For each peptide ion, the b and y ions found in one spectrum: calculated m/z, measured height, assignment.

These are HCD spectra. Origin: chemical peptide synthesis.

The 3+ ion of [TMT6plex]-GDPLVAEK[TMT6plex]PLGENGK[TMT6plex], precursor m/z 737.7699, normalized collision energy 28
(402.219,100) <b_2>
(634.884,33) <b_8++>
(650.903,11) <y_8++>
(733.404,11) <y_5>
(905.546,22) <y_13++>
(943.541,22) <y_7>

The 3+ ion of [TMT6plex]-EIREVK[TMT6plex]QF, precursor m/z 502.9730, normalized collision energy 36
(166.086,19) <y_1>
(294.145,6) <y_2>
(314.703,17) <b_3++>
(359.213,57) <b_1>
(379.224,13) <b_4++>
(472.297,28) <b_2>
(574.853,100) <y_7++>
(607.387,14) <b_6++>
(651.403,54) <y_3>
(750.471,25) <y_4>
(856.509,13) <b_5>
(879.514,21) <y_5>

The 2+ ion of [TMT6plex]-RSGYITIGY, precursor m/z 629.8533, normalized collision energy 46
(182.081,97) <y_1>
(239.103,40) <y_2>
(347.198,70) <b_4++>
(386.271,34) <b_1>
(403.740,25) <b_5++>
(454.264,12) <b_6++>
(473.303,8) <b_2>
(530.325,40) <b_3>
(693.388,100) <b_4>
(806.472,22) <b_5>
(907.520,11) <b_6>

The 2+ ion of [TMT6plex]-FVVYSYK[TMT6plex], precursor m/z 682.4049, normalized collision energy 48
(376.276,24) <y_1>
(377.239,100) <b_1>
(476.307,66) <b_2>
(539.339,12) <y_2>
(575.375,26) <b_3>
(626.371,13) <y_3>
(738.439,7) <b_4>
(789.434,9) <y_4>
(825.471,2) <b_5>
(888.503,4) <y_5>

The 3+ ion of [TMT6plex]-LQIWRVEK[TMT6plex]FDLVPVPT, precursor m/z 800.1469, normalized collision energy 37
(217.118,100) <y_2>
(343.254,3) <b_1>
(413.239,1) <y_4>
(463.792,1) <b_5++>
(471.313,2) <b_2>
(584.397,2) <b_3>
(756.477,2) <b_8++>
(830.011,2) <b_9++>
(887.524,60) <b_10++>
(944.066,28) <b_11++>
(964.564,1) <y_14++>
(993.601,26) <b_12++>
(1042.127,5) <b_13++>
(1091.661,5) <b_14++>
(1154.688,1) <b_7>

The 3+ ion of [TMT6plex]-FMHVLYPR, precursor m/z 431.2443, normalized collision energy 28
(175.119,7) <y_1>
(272.172,14) <y_2>
(323.173,94) <b_3++>
(372.707,24) <b_4++>
(377.239,17) <b_1>
(392.727,5) <y_6++>
(429.249,7) <b_5++>
(435.235,39) <y_3>
(508.279,75) <b_2>
(510.781,1) <b_6++>
(548.319,100) <y_4>
(645.338,43) <b_3>
(647.388,32) <y_5>
(744.406,2) <b_4>
(784.446,2) <y_6>

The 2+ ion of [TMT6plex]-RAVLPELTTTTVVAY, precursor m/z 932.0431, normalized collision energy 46
(182.081,39) <y_1>
(253.118,16) <y_2>
(386.271,34) <b_1>
(457.308,18) <b_2>
(504.824,100) <b_7++>
(555.348,47) <b_8++>
(556.377,29) <b_3>
(605.871,11) <b_9++>
(669.461,47) <b_4>
(895.556,90) <b_6>
(1008.640,16) <b_7>
(1109.688,5) <b_8>

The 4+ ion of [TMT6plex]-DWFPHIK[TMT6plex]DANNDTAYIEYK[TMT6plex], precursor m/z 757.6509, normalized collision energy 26
(345.197,3) <b_1>
(376.276,22) <y_1>
(391.237,6) <y_4++>
(456.732,4) <b_5++>
(472.768,4) <y_5++>
(539.339,47) <y_2>
(637.997,14) <b_12+++>
(668.382,65) <y_3>
(671.679,22) <b_13+++>
(678.345,2) <b_3>
(695.358,77) <b_14+++>
(749.713,100) <b_15+++>
(751.735,3) <y_15+++>
(781.466,30) <y_4>
(787.407,33) <b_16+++>
(830.422,31) <b_17+++>
(884.776,4) <b_18+++>
(898.978,3) <b_11++>
(944.529,11) <y_5>
(956.491,4) <b_12++>
(1007.015,3) <b_13++>
(1015.566,4) <y_6>
(1042.534,18) <b_14++>
(1124.065,13) <b_15++>

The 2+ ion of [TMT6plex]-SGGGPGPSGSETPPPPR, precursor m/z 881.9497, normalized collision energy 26
(175.119,4) <y_1>
(272.172,5) <y_2>
(317.202,23) <b_1>
(369.224,15) <y_3>
(374.224,14) <b_2>
(431.245,20) <b_3>
(466.277,14) <y_4>
(488.267,46) <b_4>
(563.330,98) <y_5>
(638.320,6) <y_13++>
(642.341,20) <b_6>
(664.378,53) <y_6>
(666.831,5) <y_14++>
(723.852,4) <y_16++>
(793.420,4) <y_7>
(826.426,14) <b_8>
(937.474,17) <y_9>
(970.479,6) <b_10>
(1099.522,59) <b_11>
(1121.559,14) <y_11>
(1200.569,100) <b_12>
(1275.633,32) <y_13>
(1297.622,6) <b_13>
(1332.654,14) <y_14>
(1389.676,7) <y_15>
(1394.675,5) <b_14>
(1446.697,20) <y_16>